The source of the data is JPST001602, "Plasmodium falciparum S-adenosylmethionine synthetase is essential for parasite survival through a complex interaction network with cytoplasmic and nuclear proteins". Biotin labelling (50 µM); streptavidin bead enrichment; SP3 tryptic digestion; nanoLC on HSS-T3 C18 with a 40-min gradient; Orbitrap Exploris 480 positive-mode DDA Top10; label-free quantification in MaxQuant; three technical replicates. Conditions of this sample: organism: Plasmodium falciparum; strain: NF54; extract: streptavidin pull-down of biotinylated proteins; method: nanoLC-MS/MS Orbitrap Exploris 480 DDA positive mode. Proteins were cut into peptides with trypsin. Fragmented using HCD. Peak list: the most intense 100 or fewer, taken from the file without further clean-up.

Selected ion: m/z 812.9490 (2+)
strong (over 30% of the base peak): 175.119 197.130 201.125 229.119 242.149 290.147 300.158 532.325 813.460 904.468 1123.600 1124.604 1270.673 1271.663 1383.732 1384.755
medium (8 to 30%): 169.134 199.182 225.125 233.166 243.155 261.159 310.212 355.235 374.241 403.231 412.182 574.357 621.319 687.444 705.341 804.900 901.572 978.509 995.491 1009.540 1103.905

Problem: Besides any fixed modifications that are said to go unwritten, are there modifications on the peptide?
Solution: No, none to report.

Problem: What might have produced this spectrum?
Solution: IQLFNSYNIPFLR
Conf.: 0.99
Could also be: none found

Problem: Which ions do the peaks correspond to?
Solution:
mz,ion
175.119,y1
225.125,b2-NH3
242.149,b2
243.155,b2 isotope
355.235,b3
532.325,y4
1009.540,y8
1123.600,y9
1124.604,y9 isotope
1270.673,y10
1383.732,y11

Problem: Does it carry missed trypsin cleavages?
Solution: Zero missed sites.

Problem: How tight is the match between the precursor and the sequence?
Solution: m/z (calc) = 812.9459; error = +3.8 ppm.

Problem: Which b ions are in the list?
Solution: b2 and b3.

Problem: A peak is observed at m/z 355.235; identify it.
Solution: The identity of the m/z 355.235 peak is b3: the first 3 residues (IQL), charge 1+.